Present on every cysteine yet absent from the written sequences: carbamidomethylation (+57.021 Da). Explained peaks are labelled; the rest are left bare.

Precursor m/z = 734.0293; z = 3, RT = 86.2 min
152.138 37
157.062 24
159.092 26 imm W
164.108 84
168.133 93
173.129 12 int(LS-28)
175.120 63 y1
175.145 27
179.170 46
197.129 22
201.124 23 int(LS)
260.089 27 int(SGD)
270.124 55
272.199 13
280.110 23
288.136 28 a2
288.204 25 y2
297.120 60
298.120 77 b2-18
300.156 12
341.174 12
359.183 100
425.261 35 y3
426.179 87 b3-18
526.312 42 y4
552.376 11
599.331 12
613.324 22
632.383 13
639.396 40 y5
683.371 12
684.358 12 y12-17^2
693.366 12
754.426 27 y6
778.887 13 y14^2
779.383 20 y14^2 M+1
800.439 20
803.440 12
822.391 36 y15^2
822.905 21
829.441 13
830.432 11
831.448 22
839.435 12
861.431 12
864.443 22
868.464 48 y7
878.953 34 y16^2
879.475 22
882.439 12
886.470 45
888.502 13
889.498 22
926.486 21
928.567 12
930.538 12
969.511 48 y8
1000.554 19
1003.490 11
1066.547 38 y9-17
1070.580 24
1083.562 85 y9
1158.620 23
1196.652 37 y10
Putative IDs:
1) EWQLSGDSTLNTNDLTHLR	confident
PTMs: none
Matched intensity: 45%
Protein match: Transcription factor Sp3 (SP3, Q02447)
Position in protein: 559-577
Taxon: Homo sapiens
Order not shown by the fragments: E1-Q3, G6-T9

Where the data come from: The sample was obtained from Homo sapiens. Which fragmentation method? HCD.